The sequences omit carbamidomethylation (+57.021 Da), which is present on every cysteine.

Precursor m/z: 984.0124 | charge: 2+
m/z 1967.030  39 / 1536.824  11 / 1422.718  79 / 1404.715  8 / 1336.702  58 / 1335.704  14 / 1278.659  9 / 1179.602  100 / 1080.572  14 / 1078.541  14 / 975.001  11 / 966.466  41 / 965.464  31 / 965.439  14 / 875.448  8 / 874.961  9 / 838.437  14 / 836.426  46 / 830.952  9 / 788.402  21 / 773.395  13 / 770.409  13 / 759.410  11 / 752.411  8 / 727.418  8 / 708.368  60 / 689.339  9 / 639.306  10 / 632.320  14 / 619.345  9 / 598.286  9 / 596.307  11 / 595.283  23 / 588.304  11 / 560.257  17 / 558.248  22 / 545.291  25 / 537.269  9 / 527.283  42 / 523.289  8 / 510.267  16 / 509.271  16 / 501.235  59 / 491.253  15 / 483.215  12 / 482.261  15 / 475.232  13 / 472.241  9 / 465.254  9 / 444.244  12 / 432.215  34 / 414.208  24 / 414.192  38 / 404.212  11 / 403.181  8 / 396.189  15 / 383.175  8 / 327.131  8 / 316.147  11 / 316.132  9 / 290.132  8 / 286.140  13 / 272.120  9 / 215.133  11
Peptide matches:
  TTSAALSGVTLEQLYQER, probability 99%
Chemical formula: C84H139N23O31 | Theoretical neutral mass: 1966.0007 Da | Mass error: +4.8 ppm | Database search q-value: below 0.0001 | Precursor neutral mass: 1966.010 Da | Residues whose order the peaks leave open: T1-S3, Y15-R18
What each peak is: 595.283 y4; 708.368 y5; 836.426 y6; 965.464 y7; 1078.541 y8; 1179.602 y9; 1278.659 y10; 1335.704 y11; 1422.718 y12; 290.132 b3; 432.215 b5; 545.291 b6; 632.320 b7; 689.339 b8; 788.402 b9; 414.208 y3-H2O; 1404.715 y12-H2O; 759.410 y13-H2O²⁺; 272.120 b3-H2O; 414.192 b5-H2O; 527.283 b6-H2O; 770.409 b9-H2O; 404.212 a5; 975.001 precursor-H2O²⁺; 472.241 int(TLEQ)

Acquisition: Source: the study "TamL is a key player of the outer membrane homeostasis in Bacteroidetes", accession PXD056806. The biological material was derived from Flavobacterium johnsoniae. The proteins underwent trypsin digestion. For these measurements the instrument was timsTOF Pro.